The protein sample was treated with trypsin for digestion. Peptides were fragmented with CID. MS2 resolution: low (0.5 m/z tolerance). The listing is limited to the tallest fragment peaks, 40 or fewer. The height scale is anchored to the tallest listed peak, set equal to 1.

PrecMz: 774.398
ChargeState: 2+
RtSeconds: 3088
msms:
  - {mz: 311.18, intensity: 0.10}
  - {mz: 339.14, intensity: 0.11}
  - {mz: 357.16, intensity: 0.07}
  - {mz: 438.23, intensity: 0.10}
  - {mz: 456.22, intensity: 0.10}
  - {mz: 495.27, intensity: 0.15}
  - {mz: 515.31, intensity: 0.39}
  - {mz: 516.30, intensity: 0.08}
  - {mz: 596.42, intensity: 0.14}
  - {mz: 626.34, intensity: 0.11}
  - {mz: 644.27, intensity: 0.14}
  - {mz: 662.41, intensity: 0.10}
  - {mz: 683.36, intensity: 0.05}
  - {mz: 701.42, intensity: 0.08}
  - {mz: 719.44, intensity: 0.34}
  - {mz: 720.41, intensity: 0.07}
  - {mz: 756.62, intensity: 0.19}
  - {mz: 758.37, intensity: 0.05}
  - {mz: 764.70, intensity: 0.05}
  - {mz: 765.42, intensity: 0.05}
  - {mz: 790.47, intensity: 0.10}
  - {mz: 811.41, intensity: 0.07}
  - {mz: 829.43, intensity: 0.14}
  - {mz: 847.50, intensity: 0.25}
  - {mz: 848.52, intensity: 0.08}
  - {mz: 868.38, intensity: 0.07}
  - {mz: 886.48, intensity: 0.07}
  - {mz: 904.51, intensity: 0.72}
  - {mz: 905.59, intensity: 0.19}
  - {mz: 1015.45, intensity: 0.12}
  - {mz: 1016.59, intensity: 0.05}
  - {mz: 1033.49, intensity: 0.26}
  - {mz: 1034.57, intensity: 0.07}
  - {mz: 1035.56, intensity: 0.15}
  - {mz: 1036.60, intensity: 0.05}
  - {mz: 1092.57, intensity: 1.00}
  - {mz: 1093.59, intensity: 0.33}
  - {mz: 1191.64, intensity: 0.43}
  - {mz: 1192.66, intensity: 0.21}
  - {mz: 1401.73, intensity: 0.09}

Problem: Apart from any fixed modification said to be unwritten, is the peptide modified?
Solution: None.

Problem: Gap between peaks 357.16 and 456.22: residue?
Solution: That is a gap of 99.06, so it matches valine (V) (residue mass 99.07).

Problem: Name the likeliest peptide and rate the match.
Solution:
1) EAGVVGMGGAGFPTAVK	99%

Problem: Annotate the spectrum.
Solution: y5 at 515.31; y6 at 662.41; y7 at 719.44; y8 at 790.47; y9 at 847.50; y10 at 904.51; y11 at 1035.56; y12 at 1092.57; y13 at 1191.64; y13^2 at 596.42; b4 at 357.16; b5 at 456.22; b7 at 644.27; b9 at 758.37; b10 at 829.43; b12 at 1033.49; b16 at 1401.73; b4-H2O at 339.14; b5-H2O at 438.23; b6-H2O at 495.27; b7-H2O at 626.34; b8-H2O at 683.36; b10-H2O at 811.41; b11-H2O at 868.38; b12-H2O at 1015.45; parent-H2O^2 at 765.42; y5 isotope at 516.30; y7 isotope at 720.41; y9 isotope at 848.52; y10 isotope at 905.59; b12-H2O isotope at 1016.59; b12 isotope at 1034.57; y11 isotope at 1036.60; y12 isotope at 1093.59; y13 isotope at 1192.66

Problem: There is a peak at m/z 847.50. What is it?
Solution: m/z 847.50: y9, the last 9 residues (GAGFPTAVK), charge 1+.

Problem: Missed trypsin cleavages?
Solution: The peptide contains none.

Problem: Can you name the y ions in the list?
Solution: y5, y6, y7, y8, y9, y10, y11, y12 and y13.